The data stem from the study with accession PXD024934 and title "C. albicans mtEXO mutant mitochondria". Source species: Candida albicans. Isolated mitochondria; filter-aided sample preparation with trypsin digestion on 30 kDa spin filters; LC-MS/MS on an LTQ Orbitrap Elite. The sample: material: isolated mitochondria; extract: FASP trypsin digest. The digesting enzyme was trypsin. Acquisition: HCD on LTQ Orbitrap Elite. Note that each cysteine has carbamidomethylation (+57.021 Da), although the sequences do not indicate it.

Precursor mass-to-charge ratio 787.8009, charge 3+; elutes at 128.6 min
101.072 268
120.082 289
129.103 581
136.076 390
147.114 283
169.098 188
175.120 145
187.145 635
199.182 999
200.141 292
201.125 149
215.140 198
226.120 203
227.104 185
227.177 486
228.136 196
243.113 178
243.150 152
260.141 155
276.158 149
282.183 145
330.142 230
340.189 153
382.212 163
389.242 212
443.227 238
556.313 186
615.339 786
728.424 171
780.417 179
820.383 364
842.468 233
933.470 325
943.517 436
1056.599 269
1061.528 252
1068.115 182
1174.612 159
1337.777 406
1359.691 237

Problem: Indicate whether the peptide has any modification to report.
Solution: No, none.

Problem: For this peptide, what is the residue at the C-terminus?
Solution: K (lysine).

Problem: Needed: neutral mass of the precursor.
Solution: 2360.381 Da [(m/z − 1.00728) × 3].

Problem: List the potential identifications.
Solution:
#1 LLSNQLLNKPAILTNLPELEK - 0.99

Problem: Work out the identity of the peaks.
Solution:
147.11,y1
276.16,y2
389.24,y3
615.34,y5
728.42,y6
842.47,y7
943.52,y8
1056.60,y9
1337.78,y12
1068.12,y19++
227.18,b2
556.31,b5
129.10,y1-H2O
199.18,a2
169.10,internal PA
200.14,internal LN-CO
201.13,internal LS
227.10,internal PE
228.14,internal LN
243.11,internal NQ
282.18,internal PAI
330.14,internal SNQ
340.19,internal LPE
443.23,internal LSNQ
101.07,immonium Q
Probable second peptide in the scan: TIGGALQISDNSELR (2+), giving y1 175.12, b2 215.14, y7 820.38, y8 933.47, y9 1061.53, y10 1174.61, y13 1359.69